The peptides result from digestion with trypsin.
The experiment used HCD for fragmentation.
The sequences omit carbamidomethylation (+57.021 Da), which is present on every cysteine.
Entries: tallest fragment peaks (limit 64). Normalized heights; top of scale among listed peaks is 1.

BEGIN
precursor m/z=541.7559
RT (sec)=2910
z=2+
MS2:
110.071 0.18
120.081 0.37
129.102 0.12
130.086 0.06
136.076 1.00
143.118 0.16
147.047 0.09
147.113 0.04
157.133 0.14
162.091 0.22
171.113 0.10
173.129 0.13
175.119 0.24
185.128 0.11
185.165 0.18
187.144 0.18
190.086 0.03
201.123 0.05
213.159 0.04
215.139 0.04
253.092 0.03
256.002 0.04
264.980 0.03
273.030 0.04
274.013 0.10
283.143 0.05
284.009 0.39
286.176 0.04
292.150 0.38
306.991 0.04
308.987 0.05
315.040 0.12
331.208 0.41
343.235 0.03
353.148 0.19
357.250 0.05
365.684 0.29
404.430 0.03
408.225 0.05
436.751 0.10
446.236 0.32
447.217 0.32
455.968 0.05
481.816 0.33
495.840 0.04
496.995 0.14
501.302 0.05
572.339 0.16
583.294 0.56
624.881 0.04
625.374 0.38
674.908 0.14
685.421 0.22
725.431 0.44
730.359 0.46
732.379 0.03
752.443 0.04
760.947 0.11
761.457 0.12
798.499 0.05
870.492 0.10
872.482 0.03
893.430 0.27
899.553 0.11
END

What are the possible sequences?
- (ac)-FYFHDGVR [high]

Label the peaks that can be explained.
| m/z | ion |
|---|---|
| 110.071 | imm. H |
| 120.081 | imm. F |
| 136.076 | imm. Y |
| 162.091 | a1 |
| 175.119 | y1 |
| 190.086 | b1 |
| 253.092 | internal-HD |
| 283.143 | y5-H2O^2 |
| 292.150 | y5^2 |
| 331.208 | y3 |
| 353.148 | b2 |
| 365.684 | y6^2 |
| 446.236 | y4 |
| 447.217 | y7^2 |
| 583.294 | y5 |
| 730.359 | y6 |
| 893.430 | y7 |